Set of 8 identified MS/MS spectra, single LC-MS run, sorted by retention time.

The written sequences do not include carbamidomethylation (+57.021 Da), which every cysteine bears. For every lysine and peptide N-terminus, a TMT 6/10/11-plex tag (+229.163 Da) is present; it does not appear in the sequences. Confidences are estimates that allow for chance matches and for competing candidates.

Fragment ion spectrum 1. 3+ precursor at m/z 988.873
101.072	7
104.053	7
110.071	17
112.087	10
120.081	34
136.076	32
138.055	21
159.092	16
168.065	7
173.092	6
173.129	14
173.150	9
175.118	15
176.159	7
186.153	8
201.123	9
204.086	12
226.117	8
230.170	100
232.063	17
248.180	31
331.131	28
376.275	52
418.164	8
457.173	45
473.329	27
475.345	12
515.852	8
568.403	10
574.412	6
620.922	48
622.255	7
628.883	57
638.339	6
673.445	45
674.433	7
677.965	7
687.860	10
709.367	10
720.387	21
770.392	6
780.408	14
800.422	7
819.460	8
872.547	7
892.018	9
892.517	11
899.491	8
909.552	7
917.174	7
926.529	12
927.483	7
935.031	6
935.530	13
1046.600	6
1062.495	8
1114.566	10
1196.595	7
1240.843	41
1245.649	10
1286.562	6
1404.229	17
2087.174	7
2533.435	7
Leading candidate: SSAYAAFQYRPPSTWLTAYVVK (confidence 90%)
PTMs: only the fixed ones
Chemical formula: C135[13C]8H212N30[15N]2O36
Explained intensity: 34%
Bonds covered: 10 of 21
Identified fragments:
101.072	7	immonium Q
104.053	7	unknown
110.071	17	unknown
112.087	10	immonium R-NH3
120.081	34	immonium F
136.076	32	immonium Y
138.055	21	unknown
159.092	16	immonium W
168.065	7	unknown
173.092	6	unknown
173.129	14	unknown
173.150	9	unknown
175.118	15	unknown
176.159	7	unknown
186.153	8	unknown
201.123	9	unknown
204.086	12	unknown
226.117	8	unknown
230.170	100	tag ion
232.063	17	unknown
248.180	31	unknown
331.131	28	unknown
376.275	52	y1
418.164	8	unknown
457.173	45	unknown
473.329	27	unknown
475.345	12	y2
515.852	8	unknown
568.403	10	unknown
574.412	6	y3
620.922	48	unknown
622.255	7	unknown
628.883	57	unknown
638.339	6	b4
673.445	45	unknown
674.433	7	unknown
677.965	7	unknown
687.860	10	b10(2+)
709.367	10	b5
720.387	21	unknown
770.392	6	unknown
780.408	14	b6
800.422	7	unknown
819.460	8	unknown
872.547	7	unknown
892.018	9	unknown
892.517	11	y6-NH3
899.491	8	unknown
909.552	7	y6
917.174	7	unknown
926.529	12	unknown
927.483	7	b7
935.031	6	unknown
935.530	13	unknown
1046.600	6	unknown
1062.495	8	unknown
1114.566	10	b18(2+)
1196.595	7	unknown
1240.843	41	unknown
1245.649	10	b20(2+)
1286.562	6	unknown
1404.229	17	unknown
2087.174	7	unknown
2533.435	7	unknown

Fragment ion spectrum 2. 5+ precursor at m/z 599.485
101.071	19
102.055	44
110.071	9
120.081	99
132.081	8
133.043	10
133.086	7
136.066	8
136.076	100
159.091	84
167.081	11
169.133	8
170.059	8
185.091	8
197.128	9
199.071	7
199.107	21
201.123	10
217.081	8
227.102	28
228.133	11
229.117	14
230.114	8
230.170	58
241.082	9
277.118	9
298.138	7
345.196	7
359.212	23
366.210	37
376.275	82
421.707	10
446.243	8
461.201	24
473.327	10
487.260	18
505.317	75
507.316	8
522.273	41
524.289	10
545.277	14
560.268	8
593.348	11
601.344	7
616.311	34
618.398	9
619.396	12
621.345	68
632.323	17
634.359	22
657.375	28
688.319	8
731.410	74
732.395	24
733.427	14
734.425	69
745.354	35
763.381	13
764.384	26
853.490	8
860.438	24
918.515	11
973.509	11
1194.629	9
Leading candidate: DTWVELWPEAEECQDEENQK (confidence 90%)
PTMs: only the fixed ones
Chemical formula: C124[13C]8H195N29[15N]2O46S
Explained intensity: 24%
Bonds covered: 6 of 19
Species: Bos taurus
Identified fragments:
101.071	19	immonium Q
102.055	44	immonium E
110.071	9	unknown
120.081	99	unknown
132.081	8	unknown
133.043	10	immonium C(cam)
133.086	7	unknown
136.066	8	unknown
136.076	100	unknown
159.091	84	immonium W
167.081	11	unknown
169.133	8	unknown
170.059	8	unknown
185.091	8	unknown
197.128	9	unknown
199.071	7	unknown
199.107	21	unknown
201.123	10	unknown
217.081	8	unknown
227.102	28	unknown
228.133	11	unknown
229.117	14	unknown
230.114	8	unknown
230.170	58	tag ion
241.082	9	unknown
277.118	9	unknown
298.138	7	unknown
345.196	7	b1
359.212	23	unknown
366.210	37	unknown
376.275	82	y1
421.707	10	unknown
446.243	8	b2
461.201	24	unknown
473.327	10	unknown
487.260	18	unknown
505.317	75	unknown
507.316	8	unknown
522.273	41	unknown
524.289	10	unknown
545.277	14	unknown
560.268	8	unknown
593.348	11	unknown
601.344	7	y3-NH3
616.311	34	unknown
618.398	9	unknown
619.396	12	unknown
621.345	68	unknown
632.323	17	b3
634.359	22	unknown
657.375	28	unknown
688.319	8	unknown
731.410	74	unknown
732.395	24	unknown
733.427	14	unknown
734.425	69	unknown
745.354	35	unknown
763.381	13	unknown
764.384	26	unknown
853.490	8	unknown
860.438	24	b5
918.515	11	unknown
973.509	11	b6
1194.629	9	unknown
Looks chimeric with: EYVLPSFEVQLEPEEK (4+, m/z 599.33): y2 505.317, b2 522.273, b3 621.345, y3 634.359, y4 731.410, b4 734.425, b6 918.515, b8 1194.629

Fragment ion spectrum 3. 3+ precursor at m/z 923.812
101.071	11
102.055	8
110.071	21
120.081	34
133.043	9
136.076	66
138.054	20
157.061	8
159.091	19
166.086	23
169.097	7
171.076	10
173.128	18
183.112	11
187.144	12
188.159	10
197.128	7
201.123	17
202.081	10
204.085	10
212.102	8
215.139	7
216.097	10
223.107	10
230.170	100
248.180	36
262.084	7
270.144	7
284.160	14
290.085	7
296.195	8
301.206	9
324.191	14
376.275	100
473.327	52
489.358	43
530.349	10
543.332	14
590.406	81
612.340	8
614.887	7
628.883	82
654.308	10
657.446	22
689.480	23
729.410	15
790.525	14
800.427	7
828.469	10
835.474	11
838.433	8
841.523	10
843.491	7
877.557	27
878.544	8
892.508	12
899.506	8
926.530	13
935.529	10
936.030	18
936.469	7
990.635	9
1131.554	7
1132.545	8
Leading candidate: ALEWVGGIDNDGDTYYNPALK (confidence 90%)
PTMs: only the fixed ones
Chemical formula: C120[13C]8H191N27[15N]2O39
Explained intensity: 32%
Bonds covered: 6 of 20
Species: Bos taurus
Identified fragments:
101.071	11	unknown
102.055	8	immonium E
110.071	21	unknown
120.081	34	unknown
133.043	9	unknown
136.076	66	immonium Y
138.054	20	unknown
157.061	8	unknown
159.091	19	immonium W
166.086	23	unknown
169.097	7	unknown
171.076	10	unknown
173.128	18	unknown
183.112	11	unknown
187.144	12	unknown
188.159	10	unknown
197.128	7	unknown
201.123	17	unknown
202.081	10	unknown
204.085	10	unknown
212.102	8	unknown
215.139	7	unknown
216.097	10	unknown
223.107	10	unknown
230.170	100	tag ion
248.180	36	unknown
262.084	7	unknown
270.144	7	unknown
284.160	14	unknown
290.085	7	unknown
296.195	8	unknown
301.206	9	b1
324.191	14	unknown
376.275	100	y1
473.327	52	unknown
489.358	43	y2
530.349	10	unknown
543.332	14	b3
590.406	81	unknown
612.340	8	unknown
614.887	7	unknown
628.883	82	unknown
654.308	10	unknown
657.446	22	y4
689.480	23	unknown
729.410	15	b4
790.525	14	unknown
800.427	7	unknown
828.469	10	unknown
835.474	11	unknown
838.433	8	unknown
841.523	10	unknown
843.491	7	unknown
877.557	27	unknown
878.544	8	unknown
892.508	12	unknown
899.506	8	unknown
926.530	13	unknown
935.529	10	unknown
936.030	18	unknown
936.469	7	unknown
990.635	9	unknown
1131.554	7	unknown
1132.545	8	unknown

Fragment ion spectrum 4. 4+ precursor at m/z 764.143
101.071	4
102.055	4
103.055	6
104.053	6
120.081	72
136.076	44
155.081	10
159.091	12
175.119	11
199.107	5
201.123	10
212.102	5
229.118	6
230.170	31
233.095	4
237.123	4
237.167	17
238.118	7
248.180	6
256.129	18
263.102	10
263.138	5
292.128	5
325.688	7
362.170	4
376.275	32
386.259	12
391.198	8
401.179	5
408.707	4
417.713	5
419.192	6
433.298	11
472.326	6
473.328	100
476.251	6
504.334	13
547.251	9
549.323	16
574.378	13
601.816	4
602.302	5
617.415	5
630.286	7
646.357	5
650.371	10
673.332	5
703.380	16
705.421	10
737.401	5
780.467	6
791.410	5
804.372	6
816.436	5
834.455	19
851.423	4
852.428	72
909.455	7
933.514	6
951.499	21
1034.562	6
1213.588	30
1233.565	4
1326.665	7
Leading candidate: GVYTSDVFDLFPGTYQTVEMTPK (confidence 99%)
PTMs: only the fixed ones
Chemical formula: C135[13C]8H215N27[15N]2O42S
Explained intensity: 77%
Bonds covered: 15 of 22
Species: Bos taurus
Identified fragments:
101.071	4	immonium Q
102.055	4	immonium E
103.055	6	unknown
104.053	6	immonium M
120.081	72	immonium F
136.076	44	immonium Y
155.081	10	internal PG
159.091	12	unknown
175.119	11	unknown
199.107	5	internal TP
201.123	10	internal TV
212.102	5	unknown
229.118	6	internal DL
230.170	31	tag ion
233.095	4	internal MT
237.123	4	unknown
237.167	17	y2(2+)
238.118	7	internal PGT-H2O
248.180	6	unknown
256.129	18	internal PGT
263.102	10	internal FD
263.138	5	internal VY
292.128	5	internal YQ
325.688	7	unknown
362.170	4	internal DVF
376.275	32	y1
386.259	12	b2
391.198	8	unknown
401.179	5	unknown
408.707	4	unknown
417.713	5	unknown
419.192	6	internal PGTY
433.298	11	unknown
472.326	6	unknown
473.328	100	y2
476.251	6	unknown
504.334	13	unknown
547.251	9	internal PGTYQ
549.323	16	b3
574.378	13	y3
601.816	4	unknown
602.302	5	unknown
617.415	5	unknown
630.286	7	unknown
646.357	5	unknown
650.371	10	b4
673.332	5	unknown
703.380	16	unknown
705.421	10	y4
737.401	5	b5
780.467	6	unknown
791.410	5	unknown
804.372	6	unknown
816.436	5	y5-H2O
834.455	19	y5
851.423	4	unknown
852.428	72	b6
909.455	7	unknown
933.514	6	y6
951.499	21	b7
1034.562	6	y7
1213.588	30	b9
1233.565	4	unknown
1326.665	7	b10

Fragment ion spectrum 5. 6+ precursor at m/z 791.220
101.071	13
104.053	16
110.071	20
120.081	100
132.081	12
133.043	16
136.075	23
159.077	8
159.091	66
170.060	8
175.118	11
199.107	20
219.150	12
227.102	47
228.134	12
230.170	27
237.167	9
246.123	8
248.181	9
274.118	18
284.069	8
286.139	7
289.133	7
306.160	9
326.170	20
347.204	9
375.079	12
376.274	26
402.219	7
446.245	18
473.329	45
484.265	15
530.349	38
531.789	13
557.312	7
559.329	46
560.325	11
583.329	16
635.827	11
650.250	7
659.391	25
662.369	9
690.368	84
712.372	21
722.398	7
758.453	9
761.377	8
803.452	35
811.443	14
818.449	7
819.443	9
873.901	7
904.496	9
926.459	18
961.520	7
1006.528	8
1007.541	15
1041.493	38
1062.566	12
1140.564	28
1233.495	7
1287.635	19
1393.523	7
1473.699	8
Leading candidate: DTLMITGTPEVTCVVVNVGHDNPEVQFSWFVDDVEVHTAR (confidence 90%)
PTMs: only the fixed ones
Chemical formula: C206[13C]4H322N53[15N]O67S2
Explained intensity: 67%
Bonds covered: 18 of 39
Identified fragments:
101.071	13	immonium Q
104.053	16	immonium M
110.071	20	immonium H
120.081	100	immonium F
132.081	12	unknown
133.043	16	immonium C(cam)
136.075	23	unknown
159.077	8	internal TG
159.091	66	immonium W
170.060	8	unknown
175.118	11	y1
199.107	20	internal TP
219.150	12	unknown
227.102	47	internal PE
228.134	12	internal VQ
230.170	27	tag ion
237.167	9	unknown
246.123	8	internal SW-CO
248.181	9	unknown
274.118	18	internal SW
284.069	8	unknown
286.139	7	unknown
289.133	7	unknown
306.160	9	unknown
326.170	20	internal PEV
347.204	9	y3
375.079	12	unknown
376.274	26	unknown
402.219	7	unknown
446.245	18	b2
473.329	45	unknown
484.265	15	y4
530.349	38	unknown
531.789	13	unknown
557.312	7	unknown
559.329	46	b3
560.325	11	unknown
583.329	16	y5
635.827	11	unknown
650.250	7	unknown
659.391	25	unknown
662.369	9	a4
690.368	84	b4
712.372	21	y6
722.398	7	unknown
758.453	9	unknown
761.377	8	unknown
803.452	35	b5
811.443	14	y7
818.449	7	unknown
819.443	9	unknown
873.901	7	unknown
904.496	9	b6
926.459	18	y8
961.520	7	b7
1006.528	8	unknown
1007.541	15	unknown
1041.493	38	y9
1062.566	12	b8
1140.564	28	y10
1233.495	7	unknown
1287.635	19	y11
1393.523	7	unknown
1473.699	8	y12

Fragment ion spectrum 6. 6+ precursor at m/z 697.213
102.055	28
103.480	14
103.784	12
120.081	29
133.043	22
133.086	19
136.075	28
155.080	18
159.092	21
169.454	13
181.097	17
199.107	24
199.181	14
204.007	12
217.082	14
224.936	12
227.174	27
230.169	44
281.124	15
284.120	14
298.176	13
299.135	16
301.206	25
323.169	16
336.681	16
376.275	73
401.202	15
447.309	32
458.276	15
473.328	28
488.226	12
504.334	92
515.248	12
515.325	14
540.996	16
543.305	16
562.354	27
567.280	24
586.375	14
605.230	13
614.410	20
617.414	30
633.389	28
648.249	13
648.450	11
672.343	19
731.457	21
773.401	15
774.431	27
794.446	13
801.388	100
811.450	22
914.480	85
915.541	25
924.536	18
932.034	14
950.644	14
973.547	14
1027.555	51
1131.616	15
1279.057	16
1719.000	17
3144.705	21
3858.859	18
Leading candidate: ANQEELLPEGSITLIILLTDGDPTVGETNPSNIQK (confidence 90%)
PTMs: only the fixed ones
Chemical formula: C177[13C]8H307N43[15N]2O63
Explained intensity: 45%
Bonds covered: 11 of 34
Species: Bos taurus
Identified fragments:
102.055	28	immonium E
103.480	14	unknown
103.784	12	unknown
120.081	29	unknown
133.043	22	unknown
133.086	19	unknown
136.075	28	unknown
155.080	18	unknown
159.092	21	unknown
169.454	13	unknown
181.097	17	unknown
199.107	24	unknown
199.181	14	unknown
204.007	12	unknown
217.082	14	unknown
224.936	12	unknown
227.174	27	unknown
230.169	44	tag ion
281.124	15	internal NPS-H2O
284.120	14	internal PEG
298.176	13	internal PTV
299.135	16	internal NPS
301.206	25	b1
323.169	16	unknown
336.681	16	unknown
376.275	73	y1
401.202	15	unknown
447.309	32	unknown
458.276	15	y6(2+)
473.328	28	unknown
488.226	12	unknown
504.334	92	y2
515.248	12	unknown
515.325	14	unknown
540.996	16	unknown
543.305	16	b3
562.354	27	unknown
567.280	24	unknown
586.375	14	unknown
605.230	13	unknown
614.410	20	unknown
617.414	30	y3
633.389	28	unknown
648.249	13	unknown
648.450	11	unknown
672.343	19	b4
731.457	21	y4
773.401	15	unknown
774.431	27	unknown
794.446	13	unknown
801.388	100	b5
811.450	22	unknown
914.480	85	b6
915.541	25	y6
924.536	18	unknown
932.034	14	unknown
950.644	14	unknown
973.547	14	unknown
1027.555	51	b7
1131.616	15	unknown
1279.057	16	unknown
1719.000	17	unknown
3144.705	21	unknown
3858.859	18	unknown

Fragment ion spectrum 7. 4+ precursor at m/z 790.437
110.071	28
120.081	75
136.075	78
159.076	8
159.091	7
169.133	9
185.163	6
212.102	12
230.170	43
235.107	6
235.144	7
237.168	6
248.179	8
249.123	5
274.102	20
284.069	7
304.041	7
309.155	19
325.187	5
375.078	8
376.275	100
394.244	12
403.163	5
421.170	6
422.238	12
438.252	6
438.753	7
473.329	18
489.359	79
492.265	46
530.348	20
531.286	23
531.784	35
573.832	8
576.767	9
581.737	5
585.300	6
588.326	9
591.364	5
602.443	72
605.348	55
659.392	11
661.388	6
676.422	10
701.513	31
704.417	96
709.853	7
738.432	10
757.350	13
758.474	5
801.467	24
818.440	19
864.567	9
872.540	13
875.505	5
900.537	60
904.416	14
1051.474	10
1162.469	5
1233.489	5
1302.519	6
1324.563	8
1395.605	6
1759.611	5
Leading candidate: FDLVPVPPNLYGDFFTGDAYVILK (confidence 90%)
PTMs: only the fixed ones
Chemical formula: C148[13C]8H230N28[15N]2O39
Explained intensity: 69%
Bonds covered: 10 of 23
Species: Bos taurus
Identified fragments:
110.071	28	unknown
120.081	75	immonium F
136.075	78	immonium Y
159.076	8	internal TG
159.091	7	unknown
169.133	9	unknown
185.163	6	unknown
212.102	12	internal PN
230.170	43	tag ion
235.107	6	internal AY
235.144	7	unknown
237.168	6	unknown
248.179	8	unknown
249.123	5	internal FT
274.102	20	internal TGD
284.069	7	unknown
304.041	7	unknown
309.155	19	internal PPN
325.187	5	internal PNL
375.078	8	unknown
376.275	100	y1
394.244	12	unknown
403.163	5	unknown
421.170	6	internal FTGD
422.238	12	internal PPNL
438.252	6	unknown
438.753	7	unknown
473.329	18	unknown
489.359	79	y2
492.265	46	b2
530.348	20	unknown
531.286	23	unknown
531.784	35	unknown
573.832	8	unknown
576.767	9	unknown
581.737	5	unknown
585.300	6	internal PPNLY
588.326	9	unknown
591.364	5	unknown
602.443	72	y3
605.348	55	b3
659.392	11	unknown
661.388	6	unknown
676.422	10	a4
701.513	31	y4
704.417	96	b4
709.853	7	unknown
738.432	10	unknown
757.350	13	unknown
758.474	5	unknown
801.467	24	b5
818.440	19	unknown
864.567	9	y5
872.540	13	a6
875.505	5	unknown
900.537	60	b6
904.416	14	unknown
1051.474	10	unknown
1162.469	5	unknown
1233.489	5	unknown
1302.519	6	unknown
1324.563	8	unknown
1395.605	6	unknown
1759.611	5	unknown

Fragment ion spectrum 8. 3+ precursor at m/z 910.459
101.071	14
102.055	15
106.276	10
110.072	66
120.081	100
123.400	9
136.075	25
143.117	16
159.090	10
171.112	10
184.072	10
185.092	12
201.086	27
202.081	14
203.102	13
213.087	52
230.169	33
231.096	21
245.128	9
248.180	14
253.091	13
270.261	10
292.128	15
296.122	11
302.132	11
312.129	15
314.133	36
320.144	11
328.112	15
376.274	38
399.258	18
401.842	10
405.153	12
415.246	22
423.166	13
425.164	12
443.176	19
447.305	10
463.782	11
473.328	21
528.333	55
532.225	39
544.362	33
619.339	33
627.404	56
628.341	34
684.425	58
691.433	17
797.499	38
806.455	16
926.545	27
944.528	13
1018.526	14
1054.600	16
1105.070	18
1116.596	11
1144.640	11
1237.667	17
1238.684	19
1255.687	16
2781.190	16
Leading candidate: NALVGIEGANSIFSGFMLFPDTEA (confidence 90%)
PTMs: only the fixed ones
Chemical formula: C121[13C]4H190N27[15N]O38S
Explained intensity: 47%
Bonds covered: 10 of 23
Species: Bos taurus
Identified fragments:
101.071	14	unknown
102.055	15	immonium E
106.276	10	unknown
110.072	66	unknown
120.081	100	immonium F
123.400	9	unknown
136.075	25	unknown
143.117	16	unknown
159.090	10	unknown
171.112	10	unknown
184.072	10	unknown
185.092	12	unknown
201.086	27	y2-H2O
202.081	14	unknown
203.102	13	unknown
213.087	52	unknown
230.169	33	tag ion
231.096	21	unknown
245.128	9	unknown
248.180	14	unknown
253.091	13	unknown
270.261	10	unknown
292.128	15	internal FSG
296.122	11	internal PDT-H2O
302.132	11	y3-H2O
312.129	15	unknown
314.133	36	internal PDT
320.144	11	y3
328.112	15	unknown
376.274	38	unknown
399.258	18	unknown
401.842	10	unknown
405.153	12	unknown
415.246	22	b2
423.166	13	internal SGFM
425.164	12	unknown
443.176	19	internal PDTE
447.305	10	unknown
463.782	11	unknown
473.328	21	unknown
528.333	55	b3
532.225	39	y5
544.362	33	unknown
619.339	33	unknown
627.404	56	b4
628.341	34	unknown
684.425	58	b5
691.433	17	unknown
797.499	38	b6
806.455	16	unknown
926.545	27	b7
944.528	13	unknown
1018.526	14	unknown
1054.600	16	b9
1105.070	18	unknown
1116.596	11	unknown
1144.640	11	unknown
1237.667	17	b11-H2O
1238.684	19	unknown
1255.687	16	b11
2781.190	16	unknown

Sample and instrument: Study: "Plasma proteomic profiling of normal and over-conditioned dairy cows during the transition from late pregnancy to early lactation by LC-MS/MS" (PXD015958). Source organism: Bos taurus. The study asks how the plasma proteome of dairy cows changes during the transition from late pregnancy to early lactation, and whether it differs between over-conditioned (high body condition score) and normal cows. Plasma from 5 cows per group at days -49, +7 and +21 relative to calving was measured by TMT 10plex quantitative proteomics, with a pooled internal standard in each plex. Experimental condition: strain: Holstein; material: blood plasma. The digestion used trypsin. Acquired on Q Exactive Plus.